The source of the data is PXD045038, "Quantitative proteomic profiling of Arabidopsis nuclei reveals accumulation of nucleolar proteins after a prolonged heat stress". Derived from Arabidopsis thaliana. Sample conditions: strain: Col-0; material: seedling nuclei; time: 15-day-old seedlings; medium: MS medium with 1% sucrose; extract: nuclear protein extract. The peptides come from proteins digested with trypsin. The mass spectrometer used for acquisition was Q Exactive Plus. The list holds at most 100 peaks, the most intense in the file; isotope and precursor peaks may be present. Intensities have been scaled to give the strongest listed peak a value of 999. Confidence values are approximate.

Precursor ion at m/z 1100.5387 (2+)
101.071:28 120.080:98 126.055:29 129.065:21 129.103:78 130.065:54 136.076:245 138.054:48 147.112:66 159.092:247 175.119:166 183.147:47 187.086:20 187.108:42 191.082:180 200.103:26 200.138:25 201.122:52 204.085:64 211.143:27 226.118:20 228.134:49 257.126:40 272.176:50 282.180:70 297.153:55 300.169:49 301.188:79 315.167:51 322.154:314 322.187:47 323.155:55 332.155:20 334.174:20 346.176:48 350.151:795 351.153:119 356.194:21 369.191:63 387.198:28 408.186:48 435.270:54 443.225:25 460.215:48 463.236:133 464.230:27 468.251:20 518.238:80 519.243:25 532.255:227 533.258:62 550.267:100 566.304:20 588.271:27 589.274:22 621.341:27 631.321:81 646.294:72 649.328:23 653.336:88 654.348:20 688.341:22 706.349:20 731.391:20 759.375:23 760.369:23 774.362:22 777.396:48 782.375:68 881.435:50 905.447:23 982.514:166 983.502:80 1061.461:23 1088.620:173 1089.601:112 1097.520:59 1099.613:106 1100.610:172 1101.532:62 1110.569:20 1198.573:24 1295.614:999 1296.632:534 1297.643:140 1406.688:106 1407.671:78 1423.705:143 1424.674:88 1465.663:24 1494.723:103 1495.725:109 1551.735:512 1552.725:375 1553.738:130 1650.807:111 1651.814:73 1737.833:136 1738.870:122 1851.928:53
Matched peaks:
| m/z | ion |
|---|---|
| 1295.614 | y11+ |
| 350.151 | b2+ |
| 1551.735 | y14+ |
| 1552.725 | y14+ isotope |
| 322.154 | a2+ |
| 159.092 | imm(W) |
| 136.076 | imm(Y) |
| 532.255 | b4-H2O+ |
| 175.119 | y1+ |
| 982.514 | y8+ |
| 1423.705 | y12+ |
| 1737.833 | y16+ |
| 463.236 | b3+ |
| 1553.738 | y14+ 2nd isotope |
| 351.153 | b2+ isotope |
| 1650.807 | y15+ |
| 1495.725 | y13+ isotope |
| 1406.688 | y12-NH3+ |
| 1494.723 | y13+ |
| 550.267 | b4+ |
| 120.080 | imm(F) |
| 653.336 | y5+ |
| 631.321 | b5-H2O+ |
| 1651.814 | y15+ isotope |
| 782.375 | y6+ |
| 369.191 | internal-WLS-H2O |
| 533.258 | b4-H2O+ isotope |
| 1097.520 | y9+ |
| 297.153 | internal-AQP |
| 323.155 | a2+ isotope |
| 435.270 | y3+ |
| 201.122 | internal-LS |
| 315.167 | internal-SVGA |
| 272.176 | internal-WL-CO |
| 881.435 | y7+ |
| 228.134 | internal-VGA |
| 300.169 | internal-WL |
| 777.396 | b7+ |
| 322.187 | y2+ |
| 187.108 | internal-SV |
| 101.071 | imm(Q) |
| 387.198 | internal-WLS |
| 621.341 | a5+ |
| 200.103 | internal-AQ |
| 1198.573 | y10+ |
| 905.447 | b8+ |
| 649.328 | b5+ |
| 759.375 | b7-H2O+ |
| 688.341 | b6-H2O+ |
| 356.194 | internal-VGAQ |
| 129.065 | internal-GA |
| 226.118 | internal-QP |
| 566.304 | y4+ |
| 706.349 | b6+ |
Possible sequences:
#1 YWLSVGAQPTDTVESMLFR, probability 99%
Modified residues: none
Elemental formula: C100H150N24O30S
Calculated monoisotopic mass: 2199.0670 Da
Mass error: -1.9 ppm
Bonds covered: 17 of 18
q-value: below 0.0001
Precursor neutral mass: 2199.063 Da